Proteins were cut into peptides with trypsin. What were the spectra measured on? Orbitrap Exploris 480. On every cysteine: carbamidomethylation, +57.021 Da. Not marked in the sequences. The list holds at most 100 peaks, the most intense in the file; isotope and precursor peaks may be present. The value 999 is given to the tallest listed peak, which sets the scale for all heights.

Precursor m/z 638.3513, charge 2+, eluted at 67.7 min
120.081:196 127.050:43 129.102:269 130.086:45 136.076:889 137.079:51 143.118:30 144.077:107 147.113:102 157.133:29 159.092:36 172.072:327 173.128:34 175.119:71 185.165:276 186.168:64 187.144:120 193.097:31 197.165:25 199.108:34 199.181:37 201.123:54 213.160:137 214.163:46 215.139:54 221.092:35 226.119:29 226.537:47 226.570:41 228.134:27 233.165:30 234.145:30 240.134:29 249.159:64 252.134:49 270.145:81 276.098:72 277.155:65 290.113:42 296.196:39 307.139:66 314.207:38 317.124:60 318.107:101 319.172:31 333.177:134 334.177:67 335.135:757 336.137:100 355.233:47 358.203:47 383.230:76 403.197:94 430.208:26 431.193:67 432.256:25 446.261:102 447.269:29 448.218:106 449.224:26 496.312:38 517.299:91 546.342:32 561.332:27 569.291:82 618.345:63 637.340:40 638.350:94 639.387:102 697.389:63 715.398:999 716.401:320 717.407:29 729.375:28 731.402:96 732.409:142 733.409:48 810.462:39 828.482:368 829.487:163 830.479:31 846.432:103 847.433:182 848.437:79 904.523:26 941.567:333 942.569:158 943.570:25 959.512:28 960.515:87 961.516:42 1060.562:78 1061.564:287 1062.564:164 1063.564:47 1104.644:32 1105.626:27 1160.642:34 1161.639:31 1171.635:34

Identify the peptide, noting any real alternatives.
{"NGYLLPTALGEK": "very strong, 99%"}

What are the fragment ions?
147.113 y1+, 333.177 y3+, 446.261 y4+, 517.299 y5+, 618.345 y6+, 715.398 y7+, 358.203 y7++, 828.482 y8+, 941.567 y9+, 172.072 b2+, 335.135 b3+, 448.218 b4+, 129.102 y1-H2O+, 130.086 y1-NH3+, 697.389 y7-H2O+, 317.124 b3-H2O+, 318.107 b3-NH3+, 430.208 b4-H2O+, 431.193 b4-NH3+, 144.077 a2+, 307.139 a3+, 638.350 precursor++, 193.097 internal-GY-CO, 199.108 internal-PT, 221.092 internal-GY, 249.159 internal-YL-CO, 252.134 internal-PTA-H2O, 270.145 internal-PTA, 277.155 internal-YL, 334.177 internal-GYL, 383.230 internal-LPTA, 569.291 internal-PTALGE, 136.076 Imm-Y, 137.079 Imm-Y 13C, 336.137 b3+ 13C, 449.224 b4+ 13C, 716.401 y7+ 13C, 717.407 y7+ 13C2, 829.487 y8+ 13C, 942.569 y9+ 13C, 943.570 y9+ 13C2
Further peaks fit a co-eluting peptide: IVTLDGELISGR [z=2] - 175.119 y1+, 213.160 b2+, 314.207 b3+, 319.172 y3+, 432.256 y4+, 731.402 y7+, 846.432 y8+, 959.512 y9+, 1060.562 y10+